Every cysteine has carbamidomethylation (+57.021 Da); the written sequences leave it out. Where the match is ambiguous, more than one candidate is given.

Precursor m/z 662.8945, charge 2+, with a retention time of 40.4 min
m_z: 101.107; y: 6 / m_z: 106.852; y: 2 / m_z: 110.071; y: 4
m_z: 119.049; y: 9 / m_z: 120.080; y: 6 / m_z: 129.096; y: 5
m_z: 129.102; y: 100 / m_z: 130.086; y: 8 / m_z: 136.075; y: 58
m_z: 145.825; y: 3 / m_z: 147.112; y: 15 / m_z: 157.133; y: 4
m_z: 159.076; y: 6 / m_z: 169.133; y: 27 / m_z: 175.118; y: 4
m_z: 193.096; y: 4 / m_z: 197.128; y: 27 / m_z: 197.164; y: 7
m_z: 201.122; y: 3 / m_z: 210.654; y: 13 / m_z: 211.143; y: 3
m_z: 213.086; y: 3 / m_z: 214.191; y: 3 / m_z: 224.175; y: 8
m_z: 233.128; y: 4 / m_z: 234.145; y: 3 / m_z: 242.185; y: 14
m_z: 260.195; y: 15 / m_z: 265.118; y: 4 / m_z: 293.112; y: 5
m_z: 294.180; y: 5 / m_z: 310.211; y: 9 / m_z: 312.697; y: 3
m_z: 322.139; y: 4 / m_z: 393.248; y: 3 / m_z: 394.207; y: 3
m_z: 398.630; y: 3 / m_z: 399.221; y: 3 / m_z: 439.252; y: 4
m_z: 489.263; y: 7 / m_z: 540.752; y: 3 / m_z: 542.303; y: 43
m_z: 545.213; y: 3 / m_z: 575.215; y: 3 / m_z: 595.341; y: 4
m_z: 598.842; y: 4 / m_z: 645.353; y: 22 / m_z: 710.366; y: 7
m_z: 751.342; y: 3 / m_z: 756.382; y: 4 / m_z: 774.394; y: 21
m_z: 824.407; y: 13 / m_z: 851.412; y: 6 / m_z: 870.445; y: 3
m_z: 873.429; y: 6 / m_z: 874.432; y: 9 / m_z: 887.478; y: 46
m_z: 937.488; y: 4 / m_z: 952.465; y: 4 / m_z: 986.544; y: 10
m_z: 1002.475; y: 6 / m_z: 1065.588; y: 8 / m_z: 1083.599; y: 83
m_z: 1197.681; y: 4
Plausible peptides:
#1 KLPVIEGVNDLK (0.99)
Molecular formula: C60H105N15O18; Monoisotopic mass: 1323.7762 Da; Precursor mass error: -1.3 ppm; Matched intensity: 67%; Cleavages seen: 9 of 11; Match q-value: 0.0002; Observed mass: 1323.774 Da; Stretches of unproven order: G7-V8, N9-D10
Peak assignments: {"101.107": "a1", "129.102": "y1-H2O", "130.086": "y1-NH3", "147.112": "y1", "169.133": "PV-CO internal", "197.128": "PV internal", "211.143": "LP internal", "214.191": "a2", "224.175": "b2-H2O", "242.185": "b2", "260.195": "y2", "310.211": "LPV internal", "399.221": "VIEG internal", "439.252": "PVIE internal", "489.263": "y4", "542.303": "y10 2+", "595.341": "PVIEGV internal", "598.842": "y11 2+", "645.353": "y6", "756.382": "y7-H2O", "774.394": "y7", "870.445": "y8-NH3", "887.478": "y8", "986.544": "y9", "1065.588": "b10", "1083.599": "y10"}

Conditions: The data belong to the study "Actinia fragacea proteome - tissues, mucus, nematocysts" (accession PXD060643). Sample source (organism): Actinia fragacea. The sample: extract: SDT buffer protein extract, trypsin digest. Digestion protease: trypsin. For these measurements the instrument was Q Exactive HF.